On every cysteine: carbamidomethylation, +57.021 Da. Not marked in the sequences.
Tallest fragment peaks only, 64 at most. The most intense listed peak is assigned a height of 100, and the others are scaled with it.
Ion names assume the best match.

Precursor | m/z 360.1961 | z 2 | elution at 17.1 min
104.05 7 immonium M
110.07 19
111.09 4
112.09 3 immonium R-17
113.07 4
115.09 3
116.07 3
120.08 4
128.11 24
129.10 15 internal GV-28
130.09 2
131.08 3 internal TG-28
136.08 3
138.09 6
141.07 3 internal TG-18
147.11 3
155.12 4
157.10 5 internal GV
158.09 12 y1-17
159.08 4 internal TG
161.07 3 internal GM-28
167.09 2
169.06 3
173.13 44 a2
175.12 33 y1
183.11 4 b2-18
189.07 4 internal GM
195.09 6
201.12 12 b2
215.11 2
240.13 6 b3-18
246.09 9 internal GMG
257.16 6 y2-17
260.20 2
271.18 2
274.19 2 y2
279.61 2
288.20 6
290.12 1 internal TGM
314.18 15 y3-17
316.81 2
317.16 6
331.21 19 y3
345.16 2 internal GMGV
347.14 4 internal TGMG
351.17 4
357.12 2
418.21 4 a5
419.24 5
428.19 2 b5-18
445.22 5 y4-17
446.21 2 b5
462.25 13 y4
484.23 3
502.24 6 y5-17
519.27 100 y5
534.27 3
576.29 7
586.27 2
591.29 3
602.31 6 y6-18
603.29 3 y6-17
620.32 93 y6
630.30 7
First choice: VTGMGVR (prob. 99%)
Mods: none | Precursor error: -2.7 ppm | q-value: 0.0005 | Source protein: Caspase-7 (CASP7, P55210) | Protein's organism: Homo sapiens | Measured neutral mass: 718.378 Da

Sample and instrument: Sample from Homo sapiens. The proteins had been digested by trypsin. How were the spectra acquired? On LTQ Orbitrap Velos, using HCD.